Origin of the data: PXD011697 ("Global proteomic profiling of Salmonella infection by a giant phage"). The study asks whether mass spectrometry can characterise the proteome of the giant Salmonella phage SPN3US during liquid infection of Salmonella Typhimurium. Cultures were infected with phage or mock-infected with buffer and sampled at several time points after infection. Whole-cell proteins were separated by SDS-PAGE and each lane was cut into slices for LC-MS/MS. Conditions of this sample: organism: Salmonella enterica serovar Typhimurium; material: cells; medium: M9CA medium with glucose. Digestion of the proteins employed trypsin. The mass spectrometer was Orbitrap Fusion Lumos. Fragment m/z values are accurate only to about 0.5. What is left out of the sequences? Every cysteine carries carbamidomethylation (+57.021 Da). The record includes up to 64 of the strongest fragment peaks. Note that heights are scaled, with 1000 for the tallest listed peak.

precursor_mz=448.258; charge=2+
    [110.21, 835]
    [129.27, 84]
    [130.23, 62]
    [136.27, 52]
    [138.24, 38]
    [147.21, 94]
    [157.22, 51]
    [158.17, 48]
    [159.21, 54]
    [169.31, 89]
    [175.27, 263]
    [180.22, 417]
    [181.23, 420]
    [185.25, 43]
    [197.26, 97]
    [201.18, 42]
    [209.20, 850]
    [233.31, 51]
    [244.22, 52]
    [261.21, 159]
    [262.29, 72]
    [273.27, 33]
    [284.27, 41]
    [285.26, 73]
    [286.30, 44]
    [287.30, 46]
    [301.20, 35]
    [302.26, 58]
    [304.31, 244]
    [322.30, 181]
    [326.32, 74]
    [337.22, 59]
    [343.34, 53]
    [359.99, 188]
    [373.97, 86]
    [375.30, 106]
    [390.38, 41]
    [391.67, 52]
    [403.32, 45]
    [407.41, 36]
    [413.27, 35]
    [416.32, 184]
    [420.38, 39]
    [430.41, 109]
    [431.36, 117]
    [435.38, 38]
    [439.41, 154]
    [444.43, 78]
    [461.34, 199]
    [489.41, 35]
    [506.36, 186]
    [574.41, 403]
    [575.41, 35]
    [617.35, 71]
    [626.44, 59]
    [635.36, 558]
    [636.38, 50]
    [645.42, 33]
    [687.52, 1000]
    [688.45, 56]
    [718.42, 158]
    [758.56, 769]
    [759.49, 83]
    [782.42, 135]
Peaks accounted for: 175.27 [y1], 461.34 [y4], 574.41 [y5], 687.52 [y6], 758.56 [y7], 209.20 [b2], 322.30 [b3], 435.38 [b4], 157.22 [y1-H2O], 285.26 [y2-H2O], 343.34 [y3-NH3], 304.31 [b3-H2O], 181.23 [a2], 407.41 [a4], 439.41 [precursor-H2O^2], 688.45 [y6 iso1], 759.49 [y7 iso1]
Putative IDs:
1) HAILTGQR, 0.50
2) HAIITGQR, 0.50
Mass alone cannot separate the I and L versions.
Observed mass: 894.501 Da